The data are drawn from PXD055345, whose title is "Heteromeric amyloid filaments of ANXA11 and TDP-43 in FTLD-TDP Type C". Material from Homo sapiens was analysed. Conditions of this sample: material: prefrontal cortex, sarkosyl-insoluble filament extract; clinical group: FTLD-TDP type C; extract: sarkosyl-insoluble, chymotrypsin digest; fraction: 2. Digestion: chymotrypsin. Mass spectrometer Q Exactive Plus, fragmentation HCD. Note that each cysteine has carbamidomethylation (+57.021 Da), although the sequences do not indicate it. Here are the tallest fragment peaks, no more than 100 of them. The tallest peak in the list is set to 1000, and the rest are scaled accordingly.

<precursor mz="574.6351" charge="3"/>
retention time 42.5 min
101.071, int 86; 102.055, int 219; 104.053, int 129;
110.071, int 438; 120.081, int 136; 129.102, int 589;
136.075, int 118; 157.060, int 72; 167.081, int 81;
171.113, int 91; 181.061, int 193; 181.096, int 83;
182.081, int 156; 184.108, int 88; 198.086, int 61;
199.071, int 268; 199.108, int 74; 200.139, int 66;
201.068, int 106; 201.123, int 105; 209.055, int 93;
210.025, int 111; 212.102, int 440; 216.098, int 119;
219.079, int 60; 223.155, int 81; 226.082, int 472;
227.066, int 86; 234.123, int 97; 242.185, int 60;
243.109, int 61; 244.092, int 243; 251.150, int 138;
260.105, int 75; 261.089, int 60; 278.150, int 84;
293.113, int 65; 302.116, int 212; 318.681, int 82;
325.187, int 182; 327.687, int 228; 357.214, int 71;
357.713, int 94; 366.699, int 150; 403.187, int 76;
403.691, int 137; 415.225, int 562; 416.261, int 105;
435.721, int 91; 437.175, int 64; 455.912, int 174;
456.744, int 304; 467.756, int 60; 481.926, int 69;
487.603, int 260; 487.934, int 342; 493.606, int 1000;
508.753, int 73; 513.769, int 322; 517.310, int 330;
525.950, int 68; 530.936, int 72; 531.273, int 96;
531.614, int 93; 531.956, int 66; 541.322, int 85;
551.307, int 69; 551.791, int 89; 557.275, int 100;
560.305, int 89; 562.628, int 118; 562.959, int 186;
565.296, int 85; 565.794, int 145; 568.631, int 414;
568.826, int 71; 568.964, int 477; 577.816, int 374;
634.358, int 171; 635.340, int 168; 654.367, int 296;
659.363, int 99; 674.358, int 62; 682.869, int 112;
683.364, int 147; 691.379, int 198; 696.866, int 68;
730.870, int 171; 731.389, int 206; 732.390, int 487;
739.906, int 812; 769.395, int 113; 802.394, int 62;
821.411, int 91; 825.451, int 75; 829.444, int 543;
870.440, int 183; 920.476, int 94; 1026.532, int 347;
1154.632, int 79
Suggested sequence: ENPNLKGVTDHTQRL, confident, 99%
Modifications: none
Mass error: -1.3 ppm
Matched intensity: 44%
Bond coverage: 10 of 14
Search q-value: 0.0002
Organism: Homo sapiens
Measured neutral mass: 1720.883 Da
Peak identities:
101.071  immonium Q
102.055  a1
110.071  immonium H
216.098  a2
226.082  b2-18
227.066  b2-17
244.092  b2
318.681  y5-18^2
325.187  internal PNL
327.687  y5^2
416.261  y3
435.721  y7^2
437.175  b4-18
493.606  y13^3
513.769  y9^2
517.310  y4
568.631  prec-18^3
568.964  prec-17^3
577.816  y10^2
634.358  y11^2
654.367  y5
682.869  y12-17^2
691.379  y12^2
731.389  y13-17^2
739.906  y13^2
769.395  y6
870.440  y7
1026.532  y9
1154.632  y10